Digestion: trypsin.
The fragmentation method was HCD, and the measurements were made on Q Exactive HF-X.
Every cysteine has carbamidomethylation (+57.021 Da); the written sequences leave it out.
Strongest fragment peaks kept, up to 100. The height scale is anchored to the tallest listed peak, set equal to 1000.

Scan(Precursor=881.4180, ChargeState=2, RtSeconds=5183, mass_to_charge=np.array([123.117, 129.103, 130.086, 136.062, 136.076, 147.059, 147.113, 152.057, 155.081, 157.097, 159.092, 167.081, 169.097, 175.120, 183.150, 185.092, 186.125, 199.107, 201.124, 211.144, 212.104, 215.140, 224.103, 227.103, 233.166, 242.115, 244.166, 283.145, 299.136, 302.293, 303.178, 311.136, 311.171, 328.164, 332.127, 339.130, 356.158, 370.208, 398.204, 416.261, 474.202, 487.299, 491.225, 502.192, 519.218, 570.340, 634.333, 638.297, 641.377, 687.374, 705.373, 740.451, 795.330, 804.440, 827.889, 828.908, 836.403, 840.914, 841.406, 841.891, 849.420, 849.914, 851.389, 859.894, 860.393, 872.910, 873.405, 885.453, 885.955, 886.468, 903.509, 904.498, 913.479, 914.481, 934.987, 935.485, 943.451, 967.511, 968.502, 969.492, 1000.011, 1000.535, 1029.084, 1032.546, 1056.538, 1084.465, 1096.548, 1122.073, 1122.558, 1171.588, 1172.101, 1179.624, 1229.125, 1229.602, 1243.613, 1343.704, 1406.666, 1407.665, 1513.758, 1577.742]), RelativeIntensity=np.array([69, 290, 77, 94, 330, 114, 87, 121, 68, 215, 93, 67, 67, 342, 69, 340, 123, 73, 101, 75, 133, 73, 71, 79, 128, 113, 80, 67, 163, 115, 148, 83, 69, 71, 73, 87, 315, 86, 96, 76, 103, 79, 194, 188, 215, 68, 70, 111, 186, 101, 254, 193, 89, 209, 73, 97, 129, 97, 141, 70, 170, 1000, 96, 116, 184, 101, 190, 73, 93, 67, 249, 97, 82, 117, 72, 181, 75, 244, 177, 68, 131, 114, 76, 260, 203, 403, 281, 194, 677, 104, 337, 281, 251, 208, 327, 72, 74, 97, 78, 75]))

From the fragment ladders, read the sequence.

Neutral precursor mass: 1760.821 Da, from m/z 881.4180 at charge 2+.

We read the y series from the C-terminus, starting from water plus a proton (19.018):
y1 175.120: +156.102 = R
y? 303.178: +128.058 = a gap that fits Q, or A + G (order open)
y? 416.261: +113.083 = L/I
y? 487.299: +71.038 = A
y? 634.333: +147.034 = M(+15.99)
y? 705.373: +71.040 = A
y? 804.440: +99.067 = V
y? 967.511: +163.071 = Y
y? 1096.548: +129.037 = E
y? 1243.613: +147.065 = F
y? 1406.666: +163.053 = Y
y? 1577.742: +171.076 = a gap that fits G + N (order open)
From the final y ion to the whole peptide (MH+): 184.09 = a gap that fits P + S (order open)

From a start of one proton (1.007), the b ions read from the N-terminal end:
b2 185.092: +184.085 = a gap that fits P + S (order open)
b3 242.115: +57.023 = G
b4 356.158: +114.043 = N
b5 519.218: +163.060 = Y
b7 795.330: +276.112 = a gap that fits E + F (order open)

The steps fix {184.085}GNYFEYVAM[Oxidation]AL{128.058}R, where a mass stands for residues that they leave open. Read L as L or I.

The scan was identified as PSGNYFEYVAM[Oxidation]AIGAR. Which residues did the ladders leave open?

PS weighs 184.085, for the gap of 184.085.
GA weighs 128.059, for the gap of 128.058.
Peptide mass: 1760.819 Da (calculated).

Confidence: confident
Fragment matches: 175.120: y1, 303.178: y3, 416.261: y4, 487.299: y5, 634.333: y6, 705.373: y7, 804.440: y8, 967.511: y9, 1096.548: y10, 1243.613: y11, 1406.666: y12, 1577.742: y14, 185.092: b2, 242.115: b3, 356.158: b4, 519.218: b5, 795.330: b7, 570.340: y6-CH4SO, 641.377: y7-CH4SO, 903.509: y9-CH4SO, 1032.546: y10-CH4SO, 1179.624: y11-CH4SO, 167.081: b2-H2O, 224.103: b3-H2O, 339.130: b4-NH3, 502.192: b5-NH3, 157.097: a2, 328.164: a4, 491.225: a5, 849.420: p-CH4SO²⁺, 872.910: p-NH3²⁺, 136.076: imm. Y, 873.405: p-NH3²⁺ 13C, 1407.665: y12 13C